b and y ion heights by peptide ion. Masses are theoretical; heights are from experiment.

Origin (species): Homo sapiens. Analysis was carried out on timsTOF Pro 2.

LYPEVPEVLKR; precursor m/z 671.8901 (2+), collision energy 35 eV
277.155 257 b2
303.214 293 y2
416.298 159 y3
503.250 423 b4
515.366 214 y4
602.318 83 b5
644.409 188 y5
741.462 999 y6
828.414 40 b7
840.530 326 y7
927.482 36 b8
969.573 192 y8
1066.625 539 y9
1229.689 166 y10

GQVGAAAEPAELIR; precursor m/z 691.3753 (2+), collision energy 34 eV
285.156 209 b3
288.203 209 y2
342.177 209 b4
401.287 197 y3
413.214 168 b5
484.251 314 b6
530.330 235 y4
555.289 232 b7
601.367 186 y5
684.331 383 b8
698.420 999 y6
781.384 29 b9
827.462 317 y7
852.421 113 b10
898.499 476 y8
969.536 895 y9
981.464 61 b11
1040.573 250 y10
1094.548 29 b12
1097.595 610 y11
1196.663 151 y12
1207.632 157 b13

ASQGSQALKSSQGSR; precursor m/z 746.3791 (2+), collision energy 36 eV
319.172 284 y3
534.263 539 y5
559.247 382 b6
621.295 441 y6
630.284 108 b7
749.390 999 y7
862.474 490 y8
1061.570 255 y10
1205.623 500 y12

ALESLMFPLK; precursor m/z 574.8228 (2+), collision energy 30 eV
357.250 705 y3
401.203 588 b4
504.318 539 y4
635.359 500 y5
748.443 519 y6
792.396 206 b7
835.475 999 y7
889.449 127 b8
964.517 568 y8
1002.533 500 b9

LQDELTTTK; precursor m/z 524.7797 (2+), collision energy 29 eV
242.150 128 b2
349.208 116 y3
357.177 175 b3
450.256 102 y4
486.219 61 b4
563.340 179 y5
599.304 63 b5
692.383 144 y6
700.351 116 b6
801.399 95 b7
807.409 999 y7
902.447 65 b8
935.468 163 y8

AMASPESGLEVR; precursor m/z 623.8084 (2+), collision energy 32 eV
203.085 123 b2
274.122 91 b3
274.187 100 y2
361.154 178 b4
403.230 39 y3
458.207 277 b5
573.336 201 y5
587.249 132 b6
660.367 108 y6
789.410 169 y7
844.387 69 b9
886.463 999 y8
973.495 206 y9
1044.532 361 y10
1175.573 100 y11

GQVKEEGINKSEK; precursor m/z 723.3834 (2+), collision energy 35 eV
491.282 709 y4
605.325 290 y5
671.336 604 b6
718.409 558 y6
728.357 569 b7
775.431 662 y7
904.473 953 y8
1033.516 999 y9
1083.579 639 b10
1161.611 732 y10
1260.679 360 y11

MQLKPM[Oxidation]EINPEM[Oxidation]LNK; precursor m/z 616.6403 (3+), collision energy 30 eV
260.106 431 b2
373.190 754 b3
374.189 304 y6^2+
431.210 284 y7^2+
437.712 685 b7^2+
494.254 823 b8^2+
521.275 372 y4
551.275 656 b9^2+
552.274 568 y9^2+
650.318 500 y5
674.318 588 y11^2+
738.365 441 y12^2+
745.374 558 b6
747.371 793 y6
794.907 833 y13^2+
858.937 725 y14^2+
861.413 999 y7
874.416 235 b7
974.498 196 y8
1101.543 490 b9
1198.596 519 b10
1347.628 656 y11

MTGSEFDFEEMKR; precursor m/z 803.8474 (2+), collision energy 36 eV
303.214 901 y2
377.149 852 b4
434.254 868 y3
506.192 982 b5
563.297 393 y4
653.260 573 b6
692.340 753 y5
768.287 770 b7
839.408 606 y6
915.355 672 b8
954.435 999 y7
1101.503 639 y8
1173.440 639 b10
1230.546 180 y9
1304.481 917 b11
1317.578 197 y10
1374.599 360 y11

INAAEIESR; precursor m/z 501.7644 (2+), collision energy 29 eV
228.134 241 b2
262.151 112 y2
299.171 112 b3
370.208 58 b4
391.194 432 y3
499.251 89 b5
504.278 286 y4
612.335 54 b6
633.320 999 y5
704.357 772 y6
775.394 967 y7
889.437 651 y8

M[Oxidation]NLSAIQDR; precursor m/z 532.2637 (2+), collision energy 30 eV
262.086 158 b2
290.146 233 y2
375.170 158 b3
418.204 269 y3
462.202 108 b4
531.289 184 y4
533.239 137 b5
602.326 460 y5
646.323 92 b6
689.358 999 y6
802.442 514 y7
916.485 462 y8

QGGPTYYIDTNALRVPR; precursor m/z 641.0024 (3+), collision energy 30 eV
243.109 725 b3
272.172 641 y2
521.294 904 y9^2+
577.836 999 y10^2+
659.367 116 y11^2+
740.899 789 y12^2+
791.423 599 y13^2+
839.949 662 y14^2+
896.971 463 y16^2+